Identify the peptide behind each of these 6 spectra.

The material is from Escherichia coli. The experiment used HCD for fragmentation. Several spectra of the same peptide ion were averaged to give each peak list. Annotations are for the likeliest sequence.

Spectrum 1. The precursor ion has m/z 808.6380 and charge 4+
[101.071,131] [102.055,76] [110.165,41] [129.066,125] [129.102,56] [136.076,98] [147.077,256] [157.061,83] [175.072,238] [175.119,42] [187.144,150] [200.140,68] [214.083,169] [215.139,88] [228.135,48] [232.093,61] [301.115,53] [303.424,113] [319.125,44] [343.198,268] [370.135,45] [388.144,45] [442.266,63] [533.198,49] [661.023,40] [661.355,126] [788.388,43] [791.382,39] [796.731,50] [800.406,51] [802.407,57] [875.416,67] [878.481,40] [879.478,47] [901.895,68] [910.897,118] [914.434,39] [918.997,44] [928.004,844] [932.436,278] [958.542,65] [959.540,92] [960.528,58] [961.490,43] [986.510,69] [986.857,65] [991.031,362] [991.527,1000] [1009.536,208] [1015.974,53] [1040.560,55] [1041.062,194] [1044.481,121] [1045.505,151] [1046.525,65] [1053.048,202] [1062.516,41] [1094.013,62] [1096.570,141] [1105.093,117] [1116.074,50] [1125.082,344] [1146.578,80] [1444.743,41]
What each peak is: 788.388 (y6); 875.416 (y7 +S); 932.436 (y8 +G); 1045.505 (y9 +I); 910.897 (b15++); 1015.974 (b17++ +PL); 1044.481 (b18++ +G); 1094.013 (b19++ +V); 129.102 (y1-H2O); 914.434 (y8-H2O); 901.895 (b15-H2O++); 102.055 (Imm-E); 136.076 (Imm-Y); 1046.525 (y9 iso1)
Peptide: M[Oxidation]GGFNLKYRYEEDNSPLGVIGSFTYTEK, probable
Modified residues: oxidation on M1
Elemental formula: C145H215N35O47S
Theoretical neutral mass: 3230.5230 Da
Intensity explained: 16%
Taxon: Escherichia coli

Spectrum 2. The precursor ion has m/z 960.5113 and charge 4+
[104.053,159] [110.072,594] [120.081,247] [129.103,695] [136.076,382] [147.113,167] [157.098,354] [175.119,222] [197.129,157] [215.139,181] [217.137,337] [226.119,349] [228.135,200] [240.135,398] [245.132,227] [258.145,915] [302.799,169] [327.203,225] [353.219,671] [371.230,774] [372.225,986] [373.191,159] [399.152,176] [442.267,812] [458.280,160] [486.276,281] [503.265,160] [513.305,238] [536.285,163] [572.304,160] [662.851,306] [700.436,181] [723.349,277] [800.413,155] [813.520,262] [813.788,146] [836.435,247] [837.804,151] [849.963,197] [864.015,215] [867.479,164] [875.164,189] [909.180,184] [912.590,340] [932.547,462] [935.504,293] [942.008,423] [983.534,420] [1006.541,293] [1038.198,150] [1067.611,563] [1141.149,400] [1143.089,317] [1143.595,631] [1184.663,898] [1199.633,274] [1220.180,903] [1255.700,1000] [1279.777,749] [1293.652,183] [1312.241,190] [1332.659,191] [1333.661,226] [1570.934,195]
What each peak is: 147.113 (y1 +K); 372.225 (y3 +PQ); 503.265 (y4 +M); 723.349 (y6 +GY); 836.435 (y7 +L); 935.504 (y8 +V); 1006.541 (y9 +A); 1143.595 (y10 +H); 572.304 (y10++); 983.534 (y18++); 1143.089 (y21++ +GFD); 1199.633 (y22++ +I); 1038.198 (y30+++); 245.132 (b2 +ML); 373.191 (b4 +AG); 486.276 (b5 +L); 129.103 (y1-H2O); 258.145 (y2-NH3); 662.851 (b14-H2O++); 217.137 (a2); 458.280 (a5); 371.230 (internal-TVIG); 104.053 (Imm-M); 110.072 (Imm-H); 120.081 (Imm-F); 136.076 (Imm-Y)
Peptide: MLAGLLKPDSGSATVIGFDPIKNDAALHAVLGYMPQK, probable
Modified residues: none
Elemental formula: C173H280N44O50S2
Theoretical neutral mass: 3838.0161 Da
Intensity explained: 43%

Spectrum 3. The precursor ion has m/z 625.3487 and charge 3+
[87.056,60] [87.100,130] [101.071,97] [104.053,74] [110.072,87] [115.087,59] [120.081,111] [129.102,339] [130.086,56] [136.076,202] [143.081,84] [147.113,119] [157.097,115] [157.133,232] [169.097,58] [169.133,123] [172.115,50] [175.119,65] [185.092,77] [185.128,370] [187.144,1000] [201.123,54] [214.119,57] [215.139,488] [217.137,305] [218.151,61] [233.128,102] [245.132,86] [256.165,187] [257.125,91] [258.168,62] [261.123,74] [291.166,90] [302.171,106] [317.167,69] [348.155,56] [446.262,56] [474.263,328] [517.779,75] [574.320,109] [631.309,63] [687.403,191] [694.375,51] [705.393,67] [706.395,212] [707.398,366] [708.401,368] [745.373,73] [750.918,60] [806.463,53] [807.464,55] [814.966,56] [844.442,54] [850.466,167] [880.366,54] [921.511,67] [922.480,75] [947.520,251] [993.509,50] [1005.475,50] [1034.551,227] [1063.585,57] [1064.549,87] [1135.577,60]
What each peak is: 175.119 (y1 +R); 745.373 (y6); 844.442 (y7 +V); 245.132 (b2 +MI); 707.398 (b12++); 850.466 (b15++ +QGT); 217.137 (a2); 101.071 (Imm-Q); 104.053 (Imm-M); 110.072 (Imm-H); 120.081 (Imm-F)
Peptide: MIKLSN[Deamidated]ITKVFHQGTR, probable
Modified residues: deamidation on N6
Elemental formula: C83H140N24O23S
Theoretical neutral mass: 1873.0244 Da
Intensity explained: 17%
Taxon: Escherichia coli

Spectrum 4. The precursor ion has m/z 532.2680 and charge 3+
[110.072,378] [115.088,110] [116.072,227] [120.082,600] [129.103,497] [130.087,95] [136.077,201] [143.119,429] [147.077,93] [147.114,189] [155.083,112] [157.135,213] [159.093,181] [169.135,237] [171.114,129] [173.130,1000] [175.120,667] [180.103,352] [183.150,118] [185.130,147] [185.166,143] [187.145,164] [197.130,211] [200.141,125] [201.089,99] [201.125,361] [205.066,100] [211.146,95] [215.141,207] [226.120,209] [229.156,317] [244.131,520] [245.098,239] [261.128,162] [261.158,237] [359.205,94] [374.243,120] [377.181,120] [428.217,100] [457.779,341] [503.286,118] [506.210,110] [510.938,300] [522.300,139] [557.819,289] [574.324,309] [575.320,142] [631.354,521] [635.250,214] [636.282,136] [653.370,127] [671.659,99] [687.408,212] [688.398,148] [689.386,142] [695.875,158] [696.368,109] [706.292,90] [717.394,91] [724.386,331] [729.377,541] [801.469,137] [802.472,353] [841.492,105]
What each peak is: 175.120 (y1 +R); 801.469 (y6); 457.779 (y7++ +L); 522.300 (y8++ +E); 557.819 (y9++ +A); 631.354 (y10++ +F); 695.875 (y11++ +E); 724.386 (y12++ +G); 205.066 (b2 +M[Oxidation]G); 510.938 (precursor-CH4SO+++); 120.082 (Imm-F); 696.368 (y11++ iso1)
Peptide: M[Oxidation]GEFAELRDLLER, confident
Modified residues: oxidation on M1
Elemental formula: C68H111N19O23S
Theoretical neutral mass: 1593.7821 Da
Intensity explained: 25%
Taxon: Escherichia coli

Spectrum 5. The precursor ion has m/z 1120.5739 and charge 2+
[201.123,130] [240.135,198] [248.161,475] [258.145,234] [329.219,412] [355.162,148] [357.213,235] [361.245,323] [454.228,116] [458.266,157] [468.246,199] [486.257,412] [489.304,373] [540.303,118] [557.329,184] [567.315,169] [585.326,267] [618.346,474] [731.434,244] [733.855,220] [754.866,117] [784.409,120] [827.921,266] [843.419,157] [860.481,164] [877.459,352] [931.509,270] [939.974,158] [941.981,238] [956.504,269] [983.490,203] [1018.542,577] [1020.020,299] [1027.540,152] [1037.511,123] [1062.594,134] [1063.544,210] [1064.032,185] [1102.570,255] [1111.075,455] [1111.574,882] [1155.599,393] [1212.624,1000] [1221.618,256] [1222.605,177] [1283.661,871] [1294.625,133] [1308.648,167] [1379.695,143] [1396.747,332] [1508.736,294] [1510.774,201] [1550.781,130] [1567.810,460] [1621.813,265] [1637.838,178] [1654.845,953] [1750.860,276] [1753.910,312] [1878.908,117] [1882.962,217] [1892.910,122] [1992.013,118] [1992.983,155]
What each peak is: 248.161 (y2 +TK); 361.245 (y3 +L); 489.304 (y4 +Q); 618.346 (y5 +E); 731.434 (y6 +I); 860.481 (y7 +E); 931.509 (y8 +A); 1018.542 (y9 +S); 1155.599 (y10 +H); 1212.624 (y11 +G); 1283.661 (y12 +A); 1396.747 (y13 +L); 1064.032 (y21++); 201.123 (b2 +LS); 258.145 (b3 +G); 357.213 (b4 +V); 486.257 (b5 +E); 585.326 (b6 +V); 1222.605 (b13); 1992.983 (b20); 1550.781 (y15-H2O); 983.490 (y19-NH3++); 240.135 (b3-H2O); 468.246 (b5-H2O); 567.315 (b6-H2O); 329.219 (a4); 458.266 (a5); 557.329 (a6); 1111.574 (precursor-H2O++)
Peptide: LSGVEVSGN[Deamidated]LAGHSAEIEQLTK, confident
Modified residues: deamidation on N9
Elemental formula: C95H158N26O36
Theoretical neutral mass: 2239.1332 Da
Intensity explained: 55%
Taxon: Escherichia coli

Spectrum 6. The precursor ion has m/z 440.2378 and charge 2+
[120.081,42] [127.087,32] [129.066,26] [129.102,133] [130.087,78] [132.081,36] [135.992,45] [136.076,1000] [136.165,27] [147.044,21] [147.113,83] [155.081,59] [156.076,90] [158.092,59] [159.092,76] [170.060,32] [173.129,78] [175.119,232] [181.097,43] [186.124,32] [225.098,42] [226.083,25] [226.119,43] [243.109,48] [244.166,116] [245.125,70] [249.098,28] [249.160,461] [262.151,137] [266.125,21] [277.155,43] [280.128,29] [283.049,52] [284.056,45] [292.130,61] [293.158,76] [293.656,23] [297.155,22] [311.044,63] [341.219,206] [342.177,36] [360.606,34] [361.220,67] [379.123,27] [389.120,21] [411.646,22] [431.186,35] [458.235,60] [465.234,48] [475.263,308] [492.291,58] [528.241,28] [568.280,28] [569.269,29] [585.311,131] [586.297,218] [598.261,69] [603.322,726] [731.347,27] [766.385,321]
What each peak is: 175.119 (y1 +R); 262.151 (y2 +S); 361.220 (y3 +V); 475.263 (y4 +N); 603.322 (y5 +Q); 766.385 (y6 +Y); 277.155 (b2 +LY); 158.092 (y1-NH3); 245.125 (y2-NH3); 458.235 (y4-NH3); 585.311 (y5-H2O); 586.297 (y5-NH3); 293.158 (y5-H2O++); 249.160 (a2); 243.109 (internal-QN); 292.130 (internal-YQ); 342.177 (internal-QNV); 136.076 (Imm-Y); 293.656 (y5-H2O++ iso1)
Peptide: LYQNVSR, confident
Modified residues: none
Elemental formula: C38H62N12O12
Theoretical neutral mass: 878.4610 Da
Intensity explained: 67%
Taxon: Escherichia coli